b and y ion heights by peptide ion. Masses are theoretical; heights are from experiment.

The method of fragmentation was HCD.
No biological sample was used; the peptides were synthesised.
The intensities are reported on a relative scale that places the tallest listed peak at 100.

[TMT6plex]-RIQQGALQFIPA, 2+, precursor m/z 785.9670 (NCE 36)
187.108 50 y(2)
300.192 2 y(3)
386.271 1 b(1)
442.269 8 b(6)++
498.811 13 b(7)++
562.841 100 b(8)++
627.414 1 b(3)
636.375 42 b(9)++
692.917 6 b(10)++
883.531 3 b(6)
996.615 6 b(7)
1124.674 10 b(8)
1271.742 9 b(9)
1384.826 3 b(10)

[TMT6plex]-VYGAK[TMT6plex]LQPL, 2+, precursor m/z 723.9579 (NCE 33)
229.155 10 y(2)
329.239 13 b(1)
489.313 8 b(5)++
492.302 4 b(2)
545.855 14 b(6)++
549.323 1 b(3)
609.884 100 b(7)++
620.361 2 b(4)
658.411 2 b(8)++
827.555 1 y(5)
955.614 3 y(7)
977.618 2 b(5)
1090.703 2 b(6)
1118.677 8 y(8)
1218.761 4 b(7)

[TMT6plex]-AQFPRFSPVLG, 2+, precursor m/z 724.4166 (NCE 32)
189.123 21 y(2)
301.207 35 b(1)
385.245 19 y(4)
415.248 17 b(5)++
429.266 39 b(2)
488.782 6 b(6)++
532.298 30 b(7)++
576.334 46 b(3)
580.824 10 b(8)++
630.359 92 b(9)++
686.901 100 b(10)++
872.499 39 y(8)
1019.567 28 y(9)
1063.589 10 b(7)
1147.626 43 y(10)
1259.710 18 b(9)

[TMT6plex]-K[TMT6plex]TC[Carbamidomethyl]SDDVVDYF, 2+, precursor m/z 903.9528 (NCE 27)
329.150 5 y(2)
525.786 13 b(5)++
583.300 43 b(6)++
587.428 2 b(1)
632.834 28 b(7)++
682.368 28 b(8)++
739.882 100 b(9)++
821.413 17 b(10)++
1165.592 2 b(6)
1264.661 2 b(7)
1363.729 2 b(8)
1478.756 2 b(9)

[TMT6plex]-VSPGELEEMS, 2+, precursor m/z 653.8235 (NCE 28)
106.050 5 y(1)
237.090 31 y(2)
329.239 9 b(1)
366.133 7 y(3)
416.271 24 b(2)
570.345 7 b(4)
608.260 2 y(5)
699.387 100 b(5)
812.472 64 b(6)
891.376 3 y(8)
941.514 52 b(7)
1070.557 93 b(8)
1201.597 1 b(9)

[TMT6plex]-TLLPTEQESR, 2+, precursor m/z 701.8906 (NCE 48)
175.119 43 y(1)
262.151 61 y(2)
331.218 100 b(1)
391.194 5 y(3)
444.302 94 b(2)
519.252 17 y(4)
557.386 66 b(3)
648.295 5 y(5)
749.342 4 y(6)
755.486 5 b(5)
846.395 19 y(7)
884.529 3 b(6)
959.479 3 y(8)
1072.563 4 y(9)

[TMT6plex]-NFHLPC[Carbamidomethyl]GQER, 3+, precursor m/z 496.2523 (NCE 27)
175.119 4 y(1)
314.674 100 b(3)++
344.213 2 b(1)
371.216 36 b(4)++
373.666 87 y(6)++
430.208 12 y(7)++
489.242 7 y(4)
491.282 20 b(2)
499.758 2 b(6)++
628.340 44 b(3)
649.272 9 y(5)
656.819 1 b(9)++
741.424 16 b(4)
746.325 75 y(6)
859.409 3 y(7)